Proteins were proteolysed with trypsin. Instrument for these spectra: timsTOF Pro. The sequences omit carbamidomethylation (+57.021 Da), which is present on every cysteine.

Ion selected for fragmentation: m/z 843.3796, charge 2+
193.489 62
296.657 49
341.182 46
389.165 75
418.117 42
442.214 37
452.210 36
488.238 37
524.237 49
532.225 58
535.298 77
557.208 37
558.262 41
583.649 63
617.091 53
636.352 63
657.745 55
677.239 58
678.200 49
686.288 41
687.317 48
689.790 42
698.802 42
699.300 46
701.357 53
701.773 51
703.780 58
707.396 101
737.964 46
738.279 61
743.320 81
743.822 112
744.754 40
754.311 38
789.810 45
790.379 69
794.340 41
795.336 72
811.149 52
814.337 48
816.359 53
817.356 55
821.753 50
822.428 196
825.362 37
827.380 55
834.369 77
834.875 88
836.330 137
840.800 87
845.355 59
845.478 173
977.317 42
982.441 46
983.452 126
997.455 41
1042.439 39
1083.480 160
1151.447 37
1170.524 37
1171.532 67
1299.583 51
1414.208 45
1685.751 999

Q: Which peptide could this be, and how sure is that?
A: VTADESTCDATSSTLK - almost certain, 99%

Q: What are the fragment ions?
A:
y5: 535.298
y6: 636.352
b7-H2O: 686.288
y13-H2O(2+): 698.802
y13-NH3(2+): 699.300
y7: 707.396
y14(2+): 743.320
y14(2+) 13C: 743.822
y8: 822.428
precursor-H2O(2+): 834.369
precursor-NH3(2+): 834.875
y9: 982.441
y10: 1083.480
b11: 1151.447
y11: 1170.524
y12: 1299.583
precursor: 1685.751

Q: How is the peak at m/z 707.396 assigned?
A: The peak at m/z 707.396 belongs to y7, i.e. the last 7 residues (ATSSTLK), charge 1+.

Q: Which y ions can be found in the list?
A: y5, y6, y7, y8, y9, y10, y11, y12 and y14.

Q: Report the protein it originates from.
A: Lysosomal-associated membrane protein 2 (lamp2, A0A8D0A4W0, Sander lucioperca), residues 66 to 81.

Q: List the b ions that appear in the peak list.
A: b11.